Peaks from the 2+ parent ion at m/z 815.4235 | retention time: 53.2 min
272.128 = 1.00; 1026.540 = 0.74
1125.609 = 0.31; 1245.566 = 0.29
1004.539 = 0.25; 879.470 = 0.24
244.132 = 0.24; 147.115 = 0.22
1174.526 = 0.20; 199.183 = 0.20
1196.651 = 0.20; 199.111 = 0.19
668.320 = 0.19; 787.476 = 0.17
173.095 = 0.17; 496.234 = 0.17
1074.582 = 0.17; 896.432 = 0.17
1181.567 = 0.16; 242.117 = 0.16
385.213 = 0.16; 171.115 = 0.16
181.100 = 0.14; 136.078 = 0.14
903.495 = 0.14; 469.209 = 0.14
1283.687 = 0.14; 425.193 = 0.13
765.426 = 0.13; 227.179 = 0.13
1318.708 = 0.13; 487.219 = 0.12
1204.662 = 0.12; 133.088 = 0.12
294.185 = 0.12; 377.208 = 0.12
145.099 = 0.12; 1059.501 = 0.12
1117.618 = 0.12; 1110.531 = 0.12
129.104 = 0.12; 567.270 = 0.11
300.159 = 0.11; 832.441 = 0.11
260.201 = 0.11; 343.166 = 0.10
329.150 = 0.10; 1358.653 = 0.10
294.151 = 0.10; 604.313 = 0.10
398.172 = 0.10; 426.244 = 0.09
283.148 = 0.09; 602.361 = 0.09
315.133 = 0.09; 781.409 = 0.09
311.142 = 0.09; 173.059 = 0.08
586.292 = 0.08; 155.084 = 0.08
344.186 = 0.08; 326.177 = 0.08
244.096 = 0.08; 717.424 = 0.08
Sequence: ATSSSAVFNYNDILK
Assignment confidence: firm
Alternative assignments: -
Elemental formula: C72H112N18O25 | Theoretical neutral mass: 1628.8046 Da | Share of listed intensity explained: 33% | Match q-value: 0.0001 | Precursor neutral mass: 1628.832 Da | Stretches of unproven order: A1-T2, N11-I13
Fragment matches:
mz,ion
129.104,y1-H2O
136.078,immonium Y
145.099,a2
147.115,y1
155.084,b2-H2O
173.095,b2
242.117,b3-H2O
260.201,y2
329.150,b4-H2O
343.166,internal NDI
487.219,b6-H2O
586.292,b7-H2O
602.361,y5
765.426,y6
879.470,y7
1026.540,y8
1125.609,y9
1196.651,y10
1283.687,y11
Probable co-eluting peptide: DGVIADYDITAAMM(+15.99)K [z=2] - b2 173.059, b3 272.128, y2 294.151, b4 385.213, y3 425.193, y4 496.234, y5 567.270, y6 668.320, y7 781.409, y8 896.432, y9 1059.501, y10 1174.526, y11 1245.566, y12 1358.653

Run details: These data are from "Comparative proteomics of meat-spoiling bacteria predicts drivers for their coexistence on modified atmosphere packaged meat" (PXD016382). Recorded for this sample: material: bacterial cells; medium: meat simulation medium; time: exponential growth phase. Proteolysis: trypsin. The fragmentation method was HCD, and the measurements were made on Q Exactive HF-X.